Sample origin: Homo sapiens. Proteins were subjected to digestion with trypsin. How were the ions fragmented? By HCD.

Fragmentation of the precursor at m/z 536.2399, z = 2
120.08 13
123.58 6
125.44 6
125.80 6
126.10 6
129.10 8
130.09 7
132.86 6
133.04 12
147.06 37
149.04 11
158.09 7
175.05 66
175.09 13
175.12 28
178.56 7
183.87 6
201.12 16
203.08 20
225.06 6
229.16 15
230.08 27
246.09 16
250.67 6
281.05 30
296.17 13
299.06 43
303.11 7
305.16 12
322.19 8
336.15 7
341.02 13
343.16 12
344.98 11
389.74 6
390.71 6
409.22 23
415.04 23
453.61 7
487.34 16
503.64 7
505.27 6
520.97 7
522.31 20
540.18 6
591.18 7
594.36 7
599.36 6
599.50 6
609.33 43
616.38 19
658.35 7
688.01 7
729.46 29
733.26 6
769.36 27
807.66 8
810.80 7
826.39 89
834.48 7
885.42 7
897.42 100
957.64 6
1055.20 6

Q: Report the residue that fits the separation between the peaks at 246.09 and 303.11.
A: The residue mass of glycine (G) is 57.02, which matches the gap of 57.02.

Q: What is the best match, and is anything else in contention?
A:
1. (+43.01)-MAGC(+57.02)SLSFR (99%)

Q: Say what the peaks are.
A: 897.42 = y8, 826.39 = y7, 175.05 = b1, 609.33 = y5, 147.06 = a1, 175.12 = y1, 769.36 = y6, 409.22 = y3, 522.31 = y4, 246.09 = b2, 201.12 = internal SL, 120.08 = imm F, 296.17 = y5-H2O 2+, 305.16 = y2-NH3, 133.04 = imm C(cam), 322.19 = y2, 158.09 = y1-NH3, 303.11 = b3, 505.27 = y4-NH3

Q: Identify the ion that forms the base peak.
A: m/z 897.42 = y8; the last 8 residues (AGCSLSFR), charge 1+.

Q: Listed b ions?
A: b1, b2 and b3.

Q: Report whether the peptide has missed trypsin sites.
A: Missed cleavages: none.